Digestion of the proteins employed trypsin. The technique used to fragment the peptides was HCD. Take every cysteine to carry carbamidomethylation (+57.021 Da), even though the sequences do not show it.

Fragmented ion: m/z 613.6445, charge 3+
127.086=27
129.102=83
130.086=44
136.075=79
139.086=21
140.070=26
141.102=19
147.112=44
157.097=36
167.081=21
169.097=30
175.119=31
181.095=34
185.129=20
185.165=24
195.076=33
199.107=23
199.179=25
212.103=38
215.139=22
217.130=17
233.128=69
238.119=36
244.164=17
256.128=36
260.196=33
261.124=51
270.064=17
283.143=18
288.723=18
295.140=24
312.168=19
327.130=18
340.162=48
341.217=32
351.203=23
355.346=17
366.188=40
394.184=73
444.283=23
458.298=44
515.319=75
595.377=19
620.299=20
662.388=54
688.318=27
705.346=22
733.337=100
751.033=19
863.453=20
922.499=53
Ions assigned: 147.112 -> y1 +K; 260.196 -> y2 +L; 458.298 -> y4 +PT; 515.319 -> y5 +G; 662.388 -> y6 +F; 922.499 -> y8 +PY; 394.184 -> b4; 733.337 -> b8; 129.102 -> y1-H2O; 130.086 -> y1-NH3; 366.188 -> a4; 705.346 -> a8; 238.119 -> internal-GPT-H2O; 256.128 -> internal-GPT; 340.162 -> internal-PAGN; 136.075 -> imm. Y
Likeliest peptide: GQAHPAGNPSPYFGPTLK (prob. 0.90)
Modifications: none; Chemical formula: C84H123N23O24; Theoretical neutral mass: 1837.9111 Da; Error: +0.3 ppm; Bonds covered: 8 of 17; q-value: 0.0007; Precursor neutral mass: 1837.912 Da; Order taken from the database: G1-H4, P5-N8, P9-S10, P11-Y12, P15-T16